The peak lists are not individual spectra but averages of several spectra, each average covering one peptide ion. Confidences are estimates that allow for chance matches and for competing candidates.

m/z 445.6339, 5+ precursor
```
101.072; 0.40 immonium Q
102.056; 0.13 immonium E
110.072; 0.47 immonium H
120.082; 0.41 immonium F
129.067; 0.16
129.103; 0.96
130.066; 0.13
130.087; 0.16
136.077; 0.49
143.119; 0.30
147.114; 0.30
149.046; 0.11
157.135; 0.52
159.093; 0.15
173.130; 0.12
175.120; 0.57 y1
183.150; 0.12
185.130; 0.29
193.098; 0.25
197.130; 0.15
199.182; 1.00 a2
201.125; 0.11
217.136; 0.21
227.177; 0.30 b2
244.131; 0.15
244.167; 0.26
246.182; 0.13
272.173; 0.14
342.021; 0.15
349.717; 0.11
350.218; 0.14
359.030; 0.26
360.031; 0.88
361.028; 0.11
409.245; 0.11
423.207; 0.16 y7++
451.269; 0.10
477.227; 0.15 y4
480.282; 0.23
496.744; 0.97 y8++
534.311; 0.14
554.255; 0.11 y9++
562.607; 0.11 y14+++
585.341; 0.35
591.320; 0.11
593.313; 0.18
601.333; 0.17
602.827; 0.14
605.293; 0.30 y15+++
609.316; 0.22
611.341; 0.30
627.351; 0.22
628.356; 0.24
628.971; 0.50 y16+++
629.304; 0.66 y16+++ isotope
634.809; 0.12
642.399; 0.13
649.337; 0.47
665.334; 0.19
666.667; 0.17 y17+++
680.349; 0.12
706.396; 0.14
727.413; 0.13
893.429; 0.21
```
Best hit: LLLAQGRHEVDFPRDNGMR
Confidence: 99%
Theoretical neutral mass: 2223.1331 Da
Bonds covered: 9 of 18
Protein match: L-serine dehydratase 1 (sdaA, P16095)
Location: 96-114

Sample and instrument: Sample species: Escherichia coli. MS2 fragmentation method: HCD.